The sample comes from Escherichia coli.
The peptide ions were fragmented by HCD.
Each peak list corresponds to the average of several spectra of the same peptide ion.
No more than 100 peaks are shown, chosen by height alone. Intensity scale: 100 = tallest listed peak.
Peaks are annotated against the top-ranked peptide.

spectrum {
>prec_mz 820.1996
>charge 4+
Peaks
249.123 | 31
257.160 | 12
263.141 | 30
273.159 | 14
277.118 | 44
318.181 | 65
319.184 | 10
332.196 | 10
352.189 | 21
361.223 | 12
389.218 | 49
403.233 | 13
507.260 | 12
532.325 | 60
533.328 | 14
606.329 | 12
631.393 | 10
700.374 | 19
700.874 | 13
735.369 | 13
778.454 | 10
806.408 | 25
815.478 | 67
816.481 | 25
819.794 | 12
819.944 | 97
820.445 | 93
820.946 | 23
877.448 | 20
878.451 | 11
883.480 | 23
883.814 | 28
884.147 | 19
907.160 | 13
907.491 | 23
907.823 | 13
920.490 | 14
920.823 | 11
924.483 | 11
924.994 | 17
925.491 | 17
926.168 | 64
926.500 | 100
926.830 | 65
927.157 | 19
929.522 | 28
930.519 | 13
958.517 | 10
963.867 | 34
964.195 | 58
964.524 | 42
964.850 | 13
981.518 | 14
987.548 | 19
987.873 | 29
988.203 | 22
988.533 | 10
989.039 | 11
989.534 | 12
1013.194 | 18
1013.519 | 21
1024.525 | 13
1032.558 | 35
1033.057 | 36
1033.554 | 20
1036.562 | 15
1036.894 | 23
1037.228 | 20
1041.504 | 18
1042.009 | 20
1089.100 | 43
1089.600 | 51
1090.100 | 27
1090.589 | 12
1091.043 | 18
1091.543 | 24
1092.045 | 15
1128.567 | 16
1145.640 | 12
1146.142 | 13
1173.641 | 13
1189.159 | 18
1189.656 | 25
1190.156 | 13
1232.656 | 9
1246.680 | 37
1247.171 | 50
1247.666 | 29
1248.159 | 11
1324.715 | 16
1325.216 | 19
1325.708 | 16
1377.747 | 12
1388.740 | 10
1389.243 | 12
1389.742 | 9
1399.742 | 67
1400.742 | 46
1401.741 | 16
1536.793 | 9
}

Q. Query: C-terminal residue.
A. R = arginine.

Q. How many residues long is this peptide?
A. Residues: 31.

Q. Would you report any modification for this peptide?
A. Modifications to report: none.

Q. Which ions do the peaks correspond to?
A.
m/z 532.325: y4+
m/z 631.393: y5+
m/z 815.478: y7+
m/z 929.522: y8+
m/z 1173.641: y10+
m/z 1399.742: y12+
m/z 700.374: y12++
m/z 1536.793: y13+
m/z 924.994: y16++
m/z 1032.558: y18++
m/z 1089.100: y19++
m/z 1145.640: y20++
m/z 1189.159: y21++
m/z 1246.680: y22++
m/z 1324.715: y24++
m/z 883.480: y24+++
m/z 907.160: y25+++
m/z 1388.740: y26++
m/z 926.168: y26+++
m/z 963.867: y27+++
m/z 987.548: y28+++
m/z 1036.562: y29+++
m/z 318.181: b3+
m/z 389.218: b4+
m/z 361.223: a4+
m/z 332.196: int FAL
m/z 319.184: b3+ iso1
m/z 533.328: y4+ iso1
m/z 700.874: y12++ iso1
m/z 816.481: y7+ iso1
m/z 883.814: y24+++ iso1
m/z 884.147: y24+++ iso2
m/z 907.491: y25+++ iso1
m/z 907.823: y25+++ iso2
m/z 925.491: y16++ iso1
m/z 926.500: y26+++ iso1
m/z 926.830: y26+++ iso2
m/z 927.157: y26+++ iso3
m/z 930.519: y8+ iso1
m/z 964.195: y27+++ iso1
m/z 964.524: y27+++ iso2
m/z 964.850: y27+++ iso3
m/z 987.873: y28+++ iso1
m/z 988.203: y28+++ iso2
m/z 988.533: y28+++ iso3
m/z 1033.057: y18++ iso1
m/z 1033.554: y18++ iso2
m/z 1036.894: y29+++ iso1
m/z 1037.228: y29+++ iso2
m/z 1089.600: y19++ iso1
m/z 1090.100: y19++ iso2
m/z 1090.589: y19++ iso3
m/z 1146.142: y20++ iso1
m/z 1189.656: y21++ iso1
m/z 1190.156: y21++ iso2
m/z 1247.171: y22++ iso1
m/z 1247.666: y22++ iso2
m/z 1248.159: y22++ iso3
m/z 1325.216: y24++ iso1
m/z 1325.708: y24++ iso2
m/z 1389.243: y26++ iso1
m/z 1389.742: y26++ iso2
m/z 1400.742: y12+ iso1
m/z 1401.741: y12+ iso2

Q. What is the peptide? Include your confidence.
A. AVFALGAGVDSILSKLQAHPEMLNPSVPLFR [confident, 99%]

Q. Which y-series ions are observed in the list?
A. y4, y5, y7, y8, y10, y12, y13, y16, y18, y19, y20, y21, y22, y24, y25, y26, y27, y28 and y29.

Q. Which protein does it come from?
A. Glyoxylate/hydroxypyruvate reductase A (ghrA, P75913), residues 59 to 89.

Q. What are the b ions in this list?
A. b3 and b4.